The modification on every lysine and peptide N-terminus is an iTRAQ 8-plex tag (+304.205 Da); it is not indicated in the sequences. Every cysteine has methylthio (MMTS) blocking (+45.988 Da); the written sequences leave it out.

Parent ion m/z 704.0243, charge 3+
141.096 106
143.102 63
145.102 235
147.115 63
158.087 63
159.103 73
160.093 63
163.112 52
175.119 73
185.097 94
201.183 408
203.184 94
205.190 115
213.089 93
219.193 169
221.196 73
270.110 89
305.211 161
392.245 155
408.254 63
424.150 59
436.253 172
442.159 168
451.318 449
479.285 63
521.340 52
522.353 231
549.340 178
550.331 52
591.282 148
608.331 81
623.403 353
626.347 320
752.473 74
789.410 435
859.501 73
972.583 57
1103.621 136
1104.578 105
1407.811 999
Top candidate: SSFYPDGGDQETAK, probability 0.99
Modifications: only the fixed ones | Calculated monoisotopic mass: 2109.0476 Da | Bond coverage: 6 of 13 | Source protein: Bcl-2-associated transcription factor 1 (BCLAF1, Q9NYF8) | Protein's organism: Homo sapiens
Fragment matches: y1+ (451.318); y2+ (522.353); y3+ (623.403); b1+ (392.245); b3+ (626.347); b4+ (789.410); b3-H2O+ (608.331); int PDG (270.110); int PDGGD (442.159); whole tag (305.211)

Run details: The analysed material came from Homo sapiens. Conditions of this sample: strain: Calu-3; material: cells. The digesting enzyme was trypsin. MS used: TripleTOF 5600.